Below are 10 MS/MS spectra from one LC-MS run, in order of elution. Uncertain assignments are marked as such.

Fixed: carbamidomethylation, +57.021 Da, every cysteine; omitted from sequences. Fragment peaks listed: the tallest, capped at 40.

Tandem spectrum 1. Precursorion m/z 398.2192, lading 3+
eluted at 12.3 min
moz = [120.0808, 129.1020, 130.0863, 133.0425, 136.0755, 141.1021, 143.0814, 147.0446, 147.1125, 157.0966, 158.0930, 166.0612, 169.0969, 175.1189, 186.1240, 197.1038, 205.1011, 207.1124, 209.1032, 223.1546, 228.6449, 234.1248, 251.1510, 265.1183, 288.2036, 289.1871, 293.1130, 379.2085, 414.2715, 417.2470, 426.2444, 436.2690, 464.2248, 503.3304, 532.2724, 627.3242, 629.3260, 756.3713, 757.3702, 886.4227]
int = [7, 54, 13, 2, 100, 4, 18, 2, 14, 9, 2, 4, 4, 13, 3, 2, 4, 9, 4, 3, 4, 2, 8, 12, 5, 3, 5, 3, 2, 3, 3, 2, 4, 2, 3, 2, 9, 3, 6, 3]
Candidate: GKLHQPDEIR, probability 0.99
Annotated peaks: b3-H2O++ at 141.1021; y1-NH3 at 158.0930; b2-NH3 at 169.0969; y1 at 175.1189; b2 at 186.1240; y2 at 288.2036; y3 at 417.2470; b4 at 436.2690; y4 at 532.2724; y5 at 629.3260

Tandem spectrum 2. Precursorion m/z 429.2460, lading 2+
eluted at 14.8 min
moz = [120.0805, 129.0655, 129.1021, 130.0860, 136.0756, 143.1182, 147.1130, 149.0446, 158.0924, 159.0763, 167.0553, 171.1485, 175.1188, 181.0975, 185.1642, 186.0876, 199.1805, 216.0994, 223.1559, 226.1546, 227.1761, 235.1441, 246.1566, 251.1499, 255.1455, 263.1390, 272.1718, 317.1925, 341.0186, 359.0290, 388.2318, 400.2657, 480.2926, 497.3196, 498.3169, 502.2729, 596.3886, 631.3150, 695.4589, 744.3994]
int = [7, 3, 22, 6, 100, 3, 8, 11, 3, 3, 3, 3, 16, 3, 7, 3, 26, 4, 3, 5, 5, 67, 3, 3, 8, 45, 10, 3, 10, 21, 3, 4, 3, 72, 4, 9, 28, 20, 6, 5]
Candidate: LLENAAAR, probability 0.99
Annotated peaks: y1-NH3 at 158.0924; y1 at 175.1188; a2 at 199.1805; b2 at 227.1761; y2 at 246.1566; y3 at 317.1925; y4 at 388.2318; y5 at 502.2729; y6 at 631.3150; y7 at 744.3994
Likely co-fragmented peptide: YVVPKPR, 2+, precursor 429.76. Ions: b2 at 263.1390; y2 at 272.1718; y3 at 400.2657; y4 at 497.3196; y5 at 596.3886; y6 at 695.4589

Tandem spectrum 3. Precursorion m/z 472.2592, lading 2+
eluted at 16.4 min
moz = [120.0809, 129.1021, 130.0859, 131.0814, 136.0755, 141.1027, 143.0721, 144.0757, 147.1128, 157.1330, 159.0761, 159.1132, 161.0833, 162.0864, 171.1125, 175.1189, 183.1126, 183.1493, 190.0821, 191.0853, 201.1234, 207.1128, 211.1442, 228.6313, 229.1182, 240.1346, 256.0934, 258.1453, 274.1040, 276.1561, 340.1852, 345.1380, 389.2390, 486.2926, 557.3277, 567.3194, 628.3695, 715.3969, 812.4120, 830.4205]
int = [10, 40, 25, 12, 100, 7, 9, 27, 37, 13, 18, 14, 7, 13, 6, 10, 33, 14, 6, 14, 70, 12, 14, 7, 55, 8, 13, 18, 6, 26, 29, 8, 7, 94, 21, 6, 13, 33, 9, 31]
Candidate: IDSAAPLEK, probability 0.99
Annotated peaks: y1-H2O at 129.1021; y1-NH3 at 130.0859; internal SA-CO at 131.0814; y1 at 147.1128; internal SA at 159.0761; internal PL-CO at 183.1493; a2 at 201.1234; internal PL at 211.1442; b2 at 229.1182; internal AAP at 240.1346; internal DSA-H2O at 256.0934; y2-H2O at 258.1453; internal DSA at 274.1040; y2 at 276.1561; internal PLE at 340.1852; internal DSAA at 345.1380; y3 at 389.2390; y4 at 486.2926; y5 at 557.3277; y6 at 628.3695; y7 at 715.3969; y8-H2O at 812.4120; y8 at 830.4205

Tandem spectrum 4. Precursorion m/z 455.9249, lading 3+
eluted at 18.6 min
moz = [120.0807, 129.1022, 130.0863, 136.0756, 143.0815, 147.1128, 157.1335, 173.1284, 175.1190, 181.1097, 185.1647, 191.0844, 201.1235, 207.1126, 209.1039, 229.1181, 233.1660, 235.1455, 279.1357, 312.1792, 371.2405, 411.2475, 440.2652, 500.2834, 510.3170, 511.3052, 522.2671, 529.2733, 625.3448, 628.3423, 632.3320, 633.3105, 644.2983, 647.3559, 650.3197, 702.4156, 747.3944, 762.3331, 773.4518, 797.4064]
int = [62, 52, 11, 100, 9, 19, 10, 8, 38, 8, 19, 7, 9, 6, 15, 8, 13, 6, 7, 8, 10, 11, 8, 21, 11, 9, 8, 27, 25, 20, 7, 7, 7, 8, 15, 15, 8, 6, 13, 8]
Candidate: RTLEQIDVVHR, probability 0.99
Annotated peaks: y1 at 175.1190; y2 at 312.1792; b3 at 371.2405; y3 at 411.2475; b4 at 500.2834; y4 at 510.3170; y5 at 625.3448; b5 at 628.3423

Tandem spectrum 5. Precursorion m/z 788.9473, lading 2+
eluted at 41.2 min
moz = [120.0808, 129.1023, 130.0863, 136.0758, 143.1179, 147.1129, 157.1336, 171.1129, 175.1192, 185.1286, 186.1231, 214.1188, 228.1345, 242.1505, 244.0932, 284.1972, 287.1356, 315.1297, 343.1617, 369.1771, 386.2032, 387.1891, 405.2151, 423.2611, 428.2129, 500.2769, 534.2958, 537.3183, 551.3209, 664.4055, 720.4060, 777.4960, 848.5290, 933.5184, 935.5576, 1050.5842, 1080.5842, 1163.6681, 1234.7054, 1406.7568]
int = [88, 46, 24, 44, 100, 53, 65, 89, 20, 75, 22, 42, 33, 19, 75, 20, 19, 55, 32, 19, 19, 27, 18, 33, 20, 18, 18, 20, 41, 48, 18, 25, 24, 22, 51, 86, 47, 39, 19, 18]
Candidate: ALVNVFNVQVQAFK, probability 0.90
Annotated peaks: immonium F at 120.0808; y1-H2O at 129.1023; y1-NH3 at 130.0863; y1 at 147.1129; a2 at 157.1336; b2 at 185.1286; b3 at 284.1972; y6 at 720.4060; y8 at 933.5184; y9 at 1080.5842

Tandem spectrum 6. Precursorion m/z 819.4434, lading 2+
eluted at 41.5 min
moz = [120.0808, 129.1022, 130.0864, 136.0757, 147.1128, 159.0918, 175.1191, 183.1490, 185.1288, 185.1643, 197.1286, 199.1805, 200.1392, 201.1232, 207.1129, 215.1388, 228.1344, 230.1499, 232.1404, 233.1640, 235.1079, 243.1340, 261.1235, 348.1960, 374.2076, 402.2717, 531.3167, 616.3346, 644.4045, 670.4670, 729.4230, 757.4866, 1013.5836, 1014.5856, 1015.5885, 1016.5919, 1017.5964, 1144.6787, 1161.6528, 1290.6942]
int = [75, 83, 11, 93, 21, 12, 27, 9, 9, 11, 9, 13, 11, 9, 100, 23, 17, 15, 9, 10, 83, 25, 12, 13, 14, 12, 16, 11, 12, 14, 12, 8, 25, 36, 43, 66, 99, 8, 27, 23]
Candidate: SFIEGSPYLIELAAK, probability 0.99
Annotated peaks: immonium F at 120.0808; y1-H2O at 129.1022; y1-NH3 at 130.0864; immonium Y at 136.0757; y1 at 147.1128; internal LA at 185.1288; y2-H2O at 200.1392; y2-NH3 at 201.1232; a2 at 207.1129; internal IE-CO at 215.1388; b2 at 235.1079; internal IE at 243.1340; internal PY at 261.1235; b3 at 348.1960; internal PYL at 374.2076; y4 at 402.2717; y5 at 531.3167; internal PYLIE at 616.3346; y6 at 644.4045; internal PYLIEL at 729.4230; y7 at 757.4866; y9 at 1017.5964; y11 at 1161.6528; y12 at 1290.6942

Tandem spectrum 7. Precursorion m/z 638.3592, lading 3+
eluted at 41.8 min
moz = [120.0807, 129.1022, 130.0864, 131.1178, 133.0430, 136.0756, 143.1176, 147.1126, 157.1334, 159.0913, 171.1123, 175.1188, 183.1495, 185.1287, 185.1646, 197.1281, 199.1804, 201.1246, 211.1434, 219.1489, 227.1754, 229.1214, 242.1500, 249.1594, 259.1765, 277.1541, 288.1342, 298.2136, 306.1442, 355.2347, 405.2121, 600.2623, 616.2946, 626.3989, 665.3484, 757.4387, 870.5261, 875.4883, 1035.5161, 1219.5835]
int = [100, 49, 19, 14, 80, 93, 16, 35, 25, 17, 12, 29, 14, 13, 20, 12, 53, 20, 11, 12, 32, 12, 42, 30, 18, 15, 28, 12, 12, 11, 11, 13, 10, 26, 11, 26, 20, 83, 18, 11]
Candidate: ILAIGLINEALDEGDTKK, probability 0.60 / something unlisted, probability 0.40
Annotated peaks: y1-H2O at 129.1022; y1-NH3 at 130.0864; y1 at 147.1126; a2 at 199.1804; b2 at 227.1754; b3 at 298.2136; y11 at 1219.5835
Likely co-fragmented peptide: ASFVIMGPLLAR, 2+, precursor 637.87. Ions: y1 at 175.1188; b3 at 306.1442; b4 at 405.2121; y6 at 626.3989; y7 at 757.4387; y8 at 870.5261

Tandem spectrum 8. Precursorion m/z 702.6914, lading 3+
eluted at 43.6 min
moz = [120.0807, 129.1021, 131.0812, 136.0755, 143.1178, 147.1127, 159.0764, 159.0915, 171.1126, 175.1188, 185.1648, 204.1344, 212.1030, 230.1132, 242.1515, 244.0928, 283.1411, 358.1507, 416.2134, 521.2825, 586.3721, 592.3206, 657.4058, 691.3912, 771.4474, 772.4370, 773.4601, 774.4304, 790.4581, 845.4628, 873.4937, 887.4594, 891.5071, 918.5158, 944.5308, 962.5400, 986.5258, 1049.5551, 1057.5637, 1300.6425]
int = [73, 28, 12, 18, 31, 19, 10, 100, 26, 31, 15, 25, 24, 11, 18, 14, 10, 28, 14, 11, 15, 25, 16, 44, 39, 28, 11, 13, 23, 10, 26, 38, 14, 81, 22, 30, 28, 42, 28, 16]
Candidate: SDLESQIENVNEEIVFLK, probability 0.60 / something unlisted, probability 0.40
Annotated peaks: immonium F at 120.0807; y1-H2O at 129.1021; y1 at 147.1127; y3++ at 204.1344; y15-NH3++ at 887.4594

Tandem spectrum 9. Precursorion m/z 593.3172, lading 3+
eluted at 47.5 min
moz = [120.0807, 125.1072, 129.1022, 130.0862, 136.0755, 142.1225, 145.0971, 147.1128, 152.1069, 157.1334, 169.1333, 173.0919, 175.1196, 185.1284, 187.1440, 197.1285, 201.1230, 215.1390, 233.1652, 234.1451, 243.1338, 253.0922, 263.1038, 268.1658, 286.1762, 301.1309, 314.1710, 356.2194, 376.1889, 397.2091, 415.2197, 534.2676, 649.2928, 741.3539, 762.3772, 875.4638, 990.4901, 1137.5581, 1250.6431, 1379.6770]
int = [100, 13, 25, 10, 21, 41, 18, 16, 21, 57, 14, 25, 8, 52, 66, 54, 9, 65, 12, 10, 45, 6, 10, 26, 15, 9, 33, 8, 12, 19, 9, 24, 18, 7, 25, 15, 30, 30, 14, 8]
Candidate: LTALELFDILDHYSK, probability 0.99
Annotated peaks: immonium F at 120.0807; y1-H2O at 129.1022; y1-NH3 at 130.0862; immonium Y at 136.0755; internal TA-CO at 145.0971; y1 at 147.1128; internal AL-CO at 157.1334; internal TA at 173.0919; internal AL at 185.1284; a2 at 187.1440; b2-H2O at 197.1285; b2 at 215.1390; y2 at 234.1451; internal LE at 243.1338; internal DH at 253.0922; internal FD at 263.1038; b3-H2O at 268.1658; b3 at 286.1762; internal HY at 301.1309; internal ALE at 314.1710; internal LEL at 356.2194; internal LFD at 376.1889; y3 at 397.2091; internal TALE at 415.2197; y4 at 534.2676; y5 at 649.2928; y6 at 762.3772; y7 at 875.4638; y8 at 990.4901; y9 at 1137.5581; y10 at 1250.6431; y11 at 1379.6770

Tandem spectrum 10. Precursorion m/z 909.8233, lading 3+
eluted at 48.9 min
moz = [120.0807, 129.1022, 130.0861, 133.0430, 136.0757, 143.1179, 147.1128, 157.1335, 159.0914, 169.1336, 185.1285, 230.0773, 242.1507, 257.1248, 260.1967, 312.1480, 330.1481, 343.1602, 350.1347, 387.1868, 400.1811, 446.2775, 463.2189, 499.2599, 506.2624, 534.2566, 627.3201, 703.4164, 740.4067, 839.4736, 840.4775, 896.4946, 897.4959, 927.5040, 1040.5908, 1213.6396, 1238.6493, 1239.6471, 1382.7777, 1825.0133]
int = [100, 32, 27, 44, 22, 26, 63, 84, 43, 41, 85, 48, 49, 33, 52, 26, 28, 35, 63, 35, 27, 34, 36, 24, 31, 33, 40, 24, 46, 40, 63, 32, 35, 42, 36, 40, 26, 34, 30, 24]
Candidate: LASDFLQQPMTLTQLLSHGSIWLK, probability 0.99
Annotated peaks: immonium F at 120.0807; y1-H2O at 129.1022; y1-NH3 at 130.0861; y1 at 147.1128; a2 at 157.1335; immonium W at 159.0914; b2 at 185.1285; internal LQ at 242.1507; internal QQ at 257.1248; y2 at 260.1967; internal PMT at 330.1481; internal SDF at 350.1347; b4 at 387.1868; y3 at 446.2775; internal SDFL at 463.2189; a5 at 506.2624; b5 at 534.2566; y6 at 703.4164; y7 at 840.4775; y8 at 927.5040; y9 at 1040.5908; y12 at 1382.7777; y16 at 1825.0133
Likely co-fragmented peptide: RNDIQIVGINDLCPVDYLAYMLK, 3+, precursor 908.47. Ions: b4 at 499.2599; b5 at 627.3201; b6 at 740.4067; b7 at 839.4736; b8 at 896.4946; b11 at 1238.6493

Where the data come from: Species sampled: Gallus gallus. The study asks how gut bacteria of laying hens use myo-inositol, using anaerobic enrichment cultures from ileal and caecal digesta of three hens grown in minimal medium without myo-inositol, with unlabelled myo-inositol or with 13C-labelled myo-inositol. Cultures were sampled over a 36 h time course for metaproteomics with protein stable-isotope probing and 13C-NMR metabolomics. Sample conditions: material: enrichment culture cell pellet from caecal digesta; treatment: 13C-labelled myo-inositol, 1 mM; dose: 1 mM; time: 8 hour incubation; medium: anaerobic minimal medium, 39 °C. The protein sample was treated with trypsin for digestion. Measured on Q Exactive HF (HCD).